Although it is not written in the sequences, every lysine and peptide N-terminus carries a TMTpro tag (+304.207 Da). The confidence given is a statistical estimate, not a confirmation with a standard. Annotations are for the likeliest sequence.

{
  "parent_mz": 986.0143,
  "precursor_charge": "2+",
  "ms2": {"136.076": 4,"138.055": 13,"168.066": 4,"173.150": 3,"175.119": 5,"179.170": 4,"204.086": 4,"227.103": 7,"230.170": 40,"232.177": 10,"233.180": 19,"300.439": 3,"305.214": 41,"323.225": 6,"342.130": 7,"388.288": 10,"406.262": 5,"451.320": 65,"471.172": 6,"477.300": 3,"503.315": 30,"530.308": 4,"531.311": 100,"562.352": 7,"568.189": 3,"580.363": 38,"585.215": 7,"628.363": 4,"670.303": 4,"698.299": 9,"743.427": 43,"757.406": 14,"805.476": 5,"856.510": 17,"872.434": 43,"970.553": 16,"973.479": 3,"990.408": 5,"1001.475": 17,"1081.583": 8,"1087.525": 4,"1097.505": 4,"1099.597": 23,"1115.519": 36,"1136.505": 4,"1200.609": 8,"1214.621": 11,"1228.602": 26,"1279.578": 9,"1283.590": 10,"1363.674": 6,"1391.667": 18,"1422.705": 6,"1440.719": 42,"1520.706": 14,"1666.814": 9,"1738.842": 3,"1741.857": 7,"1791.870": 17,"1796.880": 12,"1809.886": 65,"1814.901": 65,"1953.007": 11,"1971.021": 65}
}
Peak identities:
136.076 → imm(Y)
227.103 → internal-EP
305.214 → tag ion
342.130 → internal-PED
451.320 → y1
471.172 → internal-EPED
503.315 → a2
531.311 → b2
562.352 → y2-18
580.363 → y2
585.215 → internal-PEDEN
628.363 → b3
698.299 → internal-PEDENL
743.427 → y3
757.406 → b4
856.510 → y4
872.434 → b5
970.553 → y5
973.479 → a6
1001.475 → b6
1081.583 → y6-18
1087.525 → a7
1097.505 → b7-18
1099.597 → y6
1115.519 → b7
1200.609 → a8
1214.621 → y7
1228.602 → b8
1363.674 → a9
1391.667 → b9
1422.705 → y9-18
1440.719 → y9
1520.706 → b10
1971.021 → precursor
Match: PEPEDENLYEK
Estimated probability: 0.99
PTMs: only the fixed ones
Precursor mass error: +0.5 ppm
Matched intensity: 67%
From protein: NADH dehydrogenase [ubiquinone] 1 beta subcomplex subunit 11, mitochondrial (NDUFB11, Q9NX14)
Organism: Homo sapiens
Termini: one end was not made by the enzyme
Order taken from the database: P1-E2

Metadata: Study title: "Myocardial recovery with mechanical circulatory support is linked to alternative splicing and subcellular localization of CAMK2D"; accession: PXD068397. Organism: Homo sapiens. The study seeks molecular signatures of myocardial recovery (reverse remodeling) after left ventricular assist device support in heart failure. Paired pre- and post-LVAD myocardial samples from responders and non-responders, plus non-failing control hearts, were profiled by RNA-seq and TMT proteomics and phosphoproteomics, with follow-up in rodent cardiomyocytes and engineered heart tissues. The peptides result from digestion with trypsin. MS used: Q Exactive HF-X. Multiply charged fragments may be listed at their singly charged m/z, since the data were charge-deconvoluted.